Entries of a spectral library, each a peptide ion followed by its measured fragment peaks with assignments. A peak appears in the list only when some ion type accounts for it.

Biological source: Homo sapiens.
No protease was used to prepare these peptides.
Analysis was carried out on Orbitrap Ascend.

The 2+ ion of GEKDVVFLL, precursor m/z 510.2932
120.081 39 imm F
132.102 24 y1
233.165 17 internal-FL-CO
245.186 20 y2
261.160 7 internal-FL
430.193 9 b4
529.262 14 b5
628.330 37 b6
747.404 7 a7
757.383 13 b7-H2O
775.399 100 b7
860.487 11 a8
888.484 37 b8
Confidence: confident, 99%

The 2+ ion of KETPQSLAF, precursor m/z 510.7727
120.081 100 imm F
166.086 76 y1
201.124 9 internal-SL
226.119 12 internal-PQ
237.123 49 y2
240.135 9 b2-H2O
336.172 11 b6++
359.193 15 b3
497.272 11 internal-PQSLA
584.305 12 b5
653.326 82 b6-H2O
662.352 12 y6
671.335 42 b6
766.411 39 b7-H2O
784.422 89 b7
827.469 8 a8
837.444 22 b8-H2O
855.460 97 b8
Confidence: confident, 99%

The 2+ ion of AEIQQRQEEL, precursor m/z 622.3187
173.092 40 a2
201.087 54 b2
242.151 25 internal-IQ
243.134 30 y2-H2O
674.350 26 y5
726.388 20 b6
784.397 17 y6-H2O
785.381 16 y6-NH3
802.406 68 y6
854.450 15 b7
912.452 90 y7-H2O
930.464 100 y7
955.493 19 a8
983.493 62 b8
1043.547 85 y8
1112.540 39 b9
Confidence: confident, 99%

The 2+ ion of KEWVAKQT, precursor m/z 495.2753
230.114 10 y2-H2O
231.098 6 y2-NH3
240.134 12 b2-H2O
248.125 5 y2
435.745 5 b7++
447.257 6 y4
543.293 4 b4
614.332 9 b5
732.409 9 y6
742.430 19 b6
852.470 17 b7-H2O
861.448 4 y7
989.548 100 parent
Confidence: confident, 99%

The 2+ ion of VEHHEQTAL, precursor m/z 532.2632
110.071 9 imm H
132.102 4 y1
201.124 5 a2
203.139 6 y2
523.748 6 parent-NH3++
632.280 5 b5
760.339 24 b6
835.409 5 y7
843.375 61 b7-H2O
861.386 33 b7
904.431 11 a8
914.411 23 b8-H2O
932.423 34 b8
1063.513 100 parent
Confidence: confident, 99%

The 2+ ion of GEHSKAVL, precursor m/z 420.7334
110.071 22 imm H
132.102 24 y1
159.077 17 a2
231.171 13 y2
296.646 14 b6-H2O++
306.121 14 b3-H2O
324.130 22 b3
411.163 16 b4
517.334 15 y5
539.257 17 b5
592.284 35 b6-H2O
610.296 26 b6
654.393 54 y6
681.367 100 a7
709.363 37 b7
840.453 59 parent
Confidence: confident, 99%